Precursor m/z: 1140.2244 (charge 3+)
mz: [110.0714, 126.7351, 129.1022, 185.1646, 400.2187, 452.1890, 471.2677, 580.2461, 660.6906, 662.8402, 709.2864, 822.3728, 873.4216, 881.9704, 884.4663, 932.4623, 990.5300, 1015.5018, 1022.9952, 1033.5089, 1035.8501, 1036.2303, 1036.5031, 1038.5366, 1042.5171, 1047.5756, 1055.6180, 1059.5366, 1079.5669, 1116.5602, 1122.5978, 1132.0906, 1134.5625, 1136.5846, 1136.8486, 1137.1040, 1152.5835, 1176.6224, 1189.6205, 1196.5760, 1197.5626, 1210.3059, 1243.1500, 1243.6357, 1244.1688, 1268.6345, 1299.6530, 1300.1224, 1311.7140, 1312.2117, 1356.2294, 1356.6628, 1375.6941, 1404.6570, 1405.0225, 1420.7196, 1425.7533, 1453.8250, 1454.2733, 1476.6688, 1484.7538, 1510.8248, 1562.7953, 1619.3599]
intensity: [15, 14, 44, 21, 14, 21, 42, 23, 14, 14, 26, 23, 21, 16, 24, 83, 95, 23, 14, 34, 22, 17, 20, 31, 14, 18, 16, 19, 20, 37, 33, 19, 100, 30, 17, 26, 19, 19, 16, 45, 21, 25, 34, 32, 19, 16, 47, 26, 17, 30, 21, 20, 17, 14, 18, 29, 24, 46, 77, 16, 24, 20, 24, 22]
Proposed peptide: ENAHQELGYDVFNKVIADMKTMAQVDQAPR, probability 90%
Formula: C147H232N42O48S2; Monoisotopic mass: 3417.6446 Da; Precursor error: +2.0 ppm; Intensity explained: 22%; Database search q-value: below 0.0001; Source protein: Translation initiation factor IF-3 (infC, B2UMJ5); Protein positions: 140-169; Protein's organism: Akkermansia muciniphila; Observed mass: 3417.651 Da; Order taken from the database: E1-H4, G8-D18, M19-K20, A23-D26, Q27-R30
Interpreted peaks: 110.07 [imm H] | 452.19 [b4] | 471.27 [y4] | 580.25 [b5] | 709.29 [b6] | 822.37 [b7] | 884.47 [y8] | 1015.50 [y9] | 1116.56 [y10] | 1122.60 [y20-H2O^2] | 1134.56 [p-NH3^3] | 1375.69 [y12]

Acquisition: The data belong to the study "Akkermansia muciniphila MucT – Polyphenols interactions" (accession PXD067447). The biological source of the sample is Akkermansia muciniphila ATCC BAA-835. Digestion enzyme: trypsin. MS2 spectra: HCD, acquired on Orbitrap Exploris 480.